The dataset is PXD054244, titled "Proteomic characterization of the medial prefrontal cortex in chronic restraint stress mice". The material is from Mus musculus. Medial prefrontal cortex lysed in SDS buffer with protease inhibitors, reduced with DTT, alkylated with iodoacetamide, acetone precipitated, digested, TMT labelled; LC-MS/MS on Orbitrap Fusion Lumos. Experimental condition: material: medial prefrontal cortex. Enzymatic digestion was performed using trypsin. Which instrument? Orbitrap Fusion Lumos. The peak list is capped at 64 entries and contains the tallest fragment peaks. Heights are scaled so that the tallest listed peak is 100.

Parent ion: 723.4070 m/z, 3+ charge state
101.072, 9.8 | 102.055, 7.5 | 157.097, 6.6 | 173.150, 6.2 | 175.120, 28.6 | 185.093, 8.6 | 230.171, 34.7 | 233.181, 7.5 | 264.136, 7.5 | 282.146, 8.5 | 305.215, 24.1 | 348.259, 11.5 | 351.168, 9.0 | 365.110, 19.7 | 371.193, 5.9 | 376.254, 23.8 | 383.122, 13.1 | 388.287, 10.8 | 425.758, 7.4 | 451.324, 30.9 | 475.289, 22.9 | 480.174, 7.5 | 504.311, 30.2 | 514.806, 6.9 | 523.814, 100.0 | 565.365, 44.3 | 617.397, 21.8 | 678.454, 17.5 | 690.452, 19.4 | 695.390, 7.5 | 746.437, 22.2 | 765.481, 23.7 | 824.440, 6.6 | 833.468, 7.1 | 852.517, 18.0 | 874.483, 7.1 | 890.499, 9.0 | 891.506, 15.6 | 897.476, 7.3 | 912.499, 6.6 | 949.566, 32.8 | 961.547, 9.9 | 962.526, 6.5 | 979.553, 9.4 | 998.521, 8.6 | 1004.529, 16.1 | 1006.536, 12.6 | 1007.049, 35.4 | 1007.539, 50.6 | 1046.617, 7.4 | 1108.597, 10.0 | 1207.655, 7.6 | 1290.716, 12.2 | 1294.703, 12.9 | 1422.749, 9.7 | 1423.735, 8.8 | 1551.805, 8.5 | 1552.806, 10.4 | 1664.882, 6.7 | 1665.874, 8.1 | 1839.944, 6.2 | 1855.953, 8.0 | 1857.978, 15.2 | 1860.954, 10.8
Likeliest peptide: [+304.2071]-AQLEQSVEENK[+304.2071]ER
Match probability: 0.90
Next best: n/a
Modified residues: a TMTpro tag on the N-terminus and a TMTpro tag on K11
Molecular formula: C79[13C]14H156N22[15N]4O32
Calculated mass: 2167.1730 Da
Share of listed intensity explained: 30%
Source protein: Neurabin-2 (Ppp1r9b, Q6R891)
Position in protein: 707-719
Protein's organism: Mus musculus
Annotation: y1 = 175.120, y4(2+) = 425.758, y5 = 979.553, y6 = 1108.597, y7 = 1207.655, y8 = 1294.703, y9 = 1422.749, y10 = 1551.805, y11 = 1664.882, b1 = 376.254, b2 = 504.311, b3 = 617.397, b4 = 746.437, y5-18 = 961.547, y5-17 = 962.526, y11-17(2+) = 824.440, a1 = 348.259, int. QLE = 371.193, Q immonium = 101.072, E immonium = 102.055, cleaved tag = 305.215, y10+i = 1552.806, y11+i = 1665.874